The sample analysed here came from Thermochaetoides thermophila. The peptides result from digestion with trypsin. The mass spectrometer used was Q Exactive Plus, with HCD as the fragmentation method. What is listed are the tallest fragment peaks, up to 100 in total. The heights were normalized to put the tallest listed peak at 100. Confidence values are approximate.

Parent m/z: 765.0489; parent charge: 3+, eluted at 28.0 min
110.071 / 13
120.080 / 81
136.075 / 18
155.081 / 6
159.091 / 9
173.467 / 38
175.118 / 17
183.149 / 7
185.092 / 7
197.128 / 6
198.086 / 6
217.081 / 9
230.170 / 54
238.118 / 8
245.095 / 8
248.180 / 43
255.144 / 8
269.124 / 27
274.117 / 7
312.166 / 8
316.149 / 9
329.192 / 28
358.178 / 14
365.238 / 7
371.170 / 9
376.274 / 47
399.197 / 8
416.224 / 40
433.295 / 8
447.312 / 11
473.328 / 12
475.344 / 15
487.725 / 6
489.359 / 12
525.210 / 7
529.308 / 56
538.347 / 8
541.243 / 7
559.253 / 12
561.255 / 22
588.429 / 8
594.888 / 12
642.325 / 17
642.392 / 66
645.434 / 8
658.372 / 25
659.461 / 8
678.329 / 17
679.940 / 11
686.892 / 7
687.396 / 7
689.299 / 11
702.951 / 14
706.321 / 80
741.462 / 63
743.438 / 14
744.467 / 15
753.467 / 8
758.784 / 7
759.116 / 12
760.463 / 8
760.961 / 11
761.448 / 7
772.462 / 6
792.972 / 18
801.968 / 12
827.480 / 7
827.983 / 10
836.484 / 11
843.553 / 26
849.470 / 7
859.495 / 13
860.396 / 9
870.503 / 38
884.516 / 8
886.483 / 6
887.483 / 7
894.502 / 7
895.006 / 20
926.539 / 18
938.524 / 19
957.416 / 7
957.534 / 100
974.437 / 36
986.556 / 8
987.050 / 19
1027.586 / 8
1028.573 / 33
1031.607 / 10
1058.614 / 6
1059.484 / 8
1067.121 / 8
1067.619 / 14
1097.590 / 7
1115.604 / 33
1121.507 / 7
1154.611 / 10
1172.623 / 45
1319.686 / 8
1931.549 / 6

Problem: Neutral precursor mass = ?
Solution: 2292.125 Da, which is the difference m/z − 1.00728 multiplied by 3.

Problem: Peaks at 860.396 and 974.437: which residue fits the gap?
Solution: The gap amounts to 114.041; the matching residue is asparagine (N) at residue mass 114.043.

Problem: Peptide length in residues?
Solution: Number of residues: 22.

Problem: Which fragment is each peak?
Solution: 120.080 immonium F, 155.081 int PG, 175.118 y1, 217.081 int SE, 245.095 b2, 255.144 y2-NH3, 269.124 int PGN, 312.166 y3-NH3, 316.149 int SEV, 329.192 y3, 358.178 b3, 399.197 y4-NH3, 416.224 y4, 529.308 y5, 541.243 b5-H2O, 559.253 b5, 642.325 b6-CH4SO, 642.392 y6, 678.329 a6, 689.299 b6-NH3, 706.321 b6, 741.462 y7, 860.396 b8, 870.503 y8, 957.416 b9-NH3, 957.534 y9, 974.437 b9, 1028.573 y10, 1097.590 y11-H2O, 1115.604 y11, 1121.507 b10, 1154.611 y12-H2O, 1172.623 y12, 1319.686 y13

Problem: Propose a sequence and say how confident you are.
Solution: M[Oxidation]PISNFPGNFGSASEVIISGPR, very strong

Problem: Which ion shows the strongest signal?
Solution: The ion observed at m/z 957.534 is y9. It represents the last 9 residues (SEVIISGPR), charge 1+.

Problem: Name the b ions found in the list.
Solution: b2, b3, b5, b6, b8, b9 and b10.

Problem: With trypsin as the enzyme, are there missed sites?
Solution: Missed cleavages: none.

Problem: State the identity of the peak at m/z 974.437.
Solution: For m/z 974.437, the assignment is b9: the first 9 residues (MPISNFPGN), charge 1+.